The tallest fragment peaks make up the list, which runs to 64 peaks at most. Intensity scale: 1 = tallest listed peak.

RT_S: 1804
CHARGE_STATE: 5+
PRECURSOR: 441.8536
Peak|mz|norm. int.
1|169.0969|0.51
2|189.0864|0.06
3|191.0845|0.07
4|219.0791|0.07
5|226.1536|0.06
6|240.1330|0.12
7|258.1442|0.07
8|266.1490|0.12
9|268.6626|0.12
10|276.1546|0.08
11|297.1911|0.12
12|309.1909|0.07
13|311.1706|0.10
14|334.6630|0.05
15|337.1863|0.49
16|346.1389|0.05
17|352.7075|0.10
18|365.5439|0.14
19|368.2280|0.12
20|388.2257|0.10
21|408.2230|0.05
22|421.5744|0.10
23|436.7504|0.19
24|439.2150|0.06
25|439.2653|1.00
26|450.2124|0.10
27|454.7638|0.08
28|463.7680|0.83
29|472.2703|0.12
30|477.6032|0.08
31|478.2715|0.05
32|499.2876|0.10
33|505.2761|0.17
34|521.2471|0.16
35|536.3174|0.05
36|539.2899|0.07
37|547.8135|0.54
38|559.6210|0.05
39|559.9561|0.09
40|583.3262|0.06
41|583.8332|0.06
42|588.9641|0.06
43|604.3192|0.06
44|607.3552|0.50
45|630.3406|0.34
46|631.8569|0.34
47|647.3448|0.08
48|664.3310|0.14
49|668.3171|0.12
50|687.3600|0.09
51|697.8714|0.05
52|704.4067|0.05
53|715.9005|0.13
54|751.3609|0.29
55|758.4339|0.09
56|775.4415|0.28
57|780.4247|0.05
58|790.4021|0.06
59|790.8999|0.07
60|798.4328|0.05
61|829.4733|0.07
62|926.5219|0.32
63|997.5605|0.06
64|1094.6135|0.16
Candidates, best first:
* KPAAAPAPAPAPAPAPAKPKEEK (prob. 99%)
Modified residues: none | Theoretical neutral mass: 2204.2317 Da | Error: -0.1 ppm | Matched intensity: 80% | Bond coverage: 18 of 22 | Protein's organism: Mus musculus
Peak labels: 169.0969 internal PA, 226.1536 b2, 240.1330 internal PAA, 258.1442 y2-H2O, 266.1490 internal PAP, 268.6626 b6++, 276.1546 y2, 297.1911 b3, 311.1706 internal PAAA, 337.1863 internal APAP, 352.7075 b8++, 365.5439 y10+++, 368.2280 b4, 388.2257 b9++, 408.2230 internal PAAAP, 421.5744 y12+++, 436.7504 b10++, 439.2653 b5, 454.7638 y8-H2O++, 463.7680 y8++, 472.2703 b11++, 477.6032 y14+++, 499.2876 y9++, 505.2761 internal PAPAPA, 536.3174 b6, 547.8135 y10++, 583.3262 y11++, 583.8332 y11++ isotope, 607.3552 b7, 630.3406 y5, 631.8569 y12++, 704.4067 b8, 715.9005 y14++, 758.4339 y6, 775.4415 b9, 829.4733 y7, 926.5219 y8, 997.5605 y9, 1094.6135 y10

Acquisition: In terms of species, the sample is from Mus musculus. The study asks whether the muscle-specific E3 ubiquitin ligase MuRF1 is required for muscle wasting caused by pancreatic cancer. Wild-type and MuRF1 knockout mice received orthotopic KPC pancreatic tumor cells or saline (sham), and tibialis anterior muscles were collected over tumor progression. This dataset covers the ubiquitinome, measured on pooled muscle samples per group. The sample: material: tibialis anterior muscle (pooled); extract: diGly (K-ε-GG) ubiquitin remnant peptide enrichment. The protease here was trypsin. Spectra were acquired by HCD fragmentation; the instrument was Orbitrap Fusion Lumos.